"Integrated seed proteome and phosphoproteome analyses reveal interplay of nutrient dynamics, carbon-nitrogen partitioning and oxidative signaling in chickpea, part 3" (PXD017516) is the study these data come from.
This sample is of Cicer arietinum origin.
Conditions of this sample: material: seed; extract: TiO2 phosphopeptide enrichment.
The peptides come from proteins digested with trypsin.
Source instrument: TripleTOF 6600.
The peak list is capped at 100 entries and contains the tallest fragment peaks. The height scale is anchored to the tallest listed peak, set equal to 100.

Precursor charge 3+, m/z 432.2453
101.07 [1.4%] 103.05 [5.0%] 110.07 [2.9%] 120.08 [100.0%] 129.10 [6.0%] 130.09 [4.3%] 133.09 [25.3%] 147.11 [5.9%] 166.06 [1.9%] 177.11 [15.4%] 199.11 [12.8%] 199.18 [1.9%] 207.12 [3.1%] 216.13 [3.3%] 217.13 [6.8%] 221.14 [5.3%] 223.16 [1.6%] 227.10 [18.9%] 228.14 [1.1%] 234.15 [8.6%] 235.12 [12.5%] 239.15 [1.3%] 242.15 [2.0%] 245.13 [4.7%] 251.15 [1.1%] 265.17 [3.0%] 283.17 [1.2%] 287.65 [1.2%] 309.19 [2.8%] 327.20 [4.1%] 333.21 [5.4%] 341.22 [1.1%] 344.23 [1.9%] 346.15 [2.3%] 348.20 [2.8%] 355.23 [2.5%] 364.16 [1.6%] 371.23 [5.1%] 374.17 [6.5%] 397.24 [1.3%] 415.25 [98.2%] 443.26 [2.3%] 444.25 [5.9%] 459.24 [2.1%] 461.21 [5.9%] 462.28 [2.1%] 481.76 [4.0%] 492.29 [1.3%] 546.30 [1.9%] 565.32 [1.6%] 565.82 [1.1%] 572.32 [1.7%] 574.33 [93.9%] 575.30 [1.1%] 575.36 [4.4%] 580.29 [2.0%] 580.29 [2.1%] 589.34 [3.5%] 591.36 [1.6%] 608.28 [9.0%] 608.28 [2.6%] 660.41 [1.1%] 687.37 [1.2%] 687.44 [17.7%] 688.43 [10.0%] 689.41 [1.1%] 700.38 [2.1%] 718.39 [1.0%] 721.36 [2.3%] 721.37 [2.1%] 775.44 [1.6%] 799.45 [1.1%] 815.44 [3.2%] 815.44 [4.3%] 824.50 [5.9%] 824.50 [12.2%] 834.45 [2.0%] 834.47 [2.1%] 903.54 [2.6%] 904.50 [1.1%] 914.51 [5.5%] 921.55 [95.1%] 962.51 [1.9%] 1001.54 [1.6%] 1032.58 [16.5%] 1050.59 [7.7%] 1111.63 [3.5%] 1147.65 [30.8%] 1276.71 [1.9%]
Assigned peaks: immonium Q (101.07); immonium H (110.07); immonium F (120.08); y1-H2O (129.10); y1-NH3 (130.09); y1 (147.11); PE-CO internal (199.11); PH-CO internal (207.12); y2-H2O (216.13); a2 (217.13); HI-CO internal (223.16); PE internal (227.10); QV internal (228.14); y2 (234.15); PH internal (235.12); IQ internal (242.15); b2 (245.13); HI internal (251.15); y3 (333.21); IQV internal (341.22); y6^2+ (344.23); EPH-H2O internal (346.15); PHI internal (348.20); IIQ internal (355.23); EPH internal (364.16); b3 (374.17); y4-H2O (443.26); y4-NH3 (444.25); PEPH internal (461.21); b8^2+ (481.76); y10-H2O^2+ (565.32); y10-NH3^2+ (565.82); y10^2+ (574.33); a5 (580.29); PHIIQ internal (589.34); b5 (608.28); y6 (687.44); b6 (721.37); y7 (824.50); b7 (834.45); y8-H2O (903.54); y8 (921.55); b8 (962.51); y9-H2O (1032.58); y9 (1050.59); y10 (1147.65)
Likeliest peptide: FPEPHIIQVSK (prob. 0.99)
Modified residues: none
Monoisotopic mass: 1293.7081 Da
Precursor error: +4.6 ppm
Explained intensity: 69%
Backbone bonds with an ion: 10 of 10
Residues the ladder does not order: none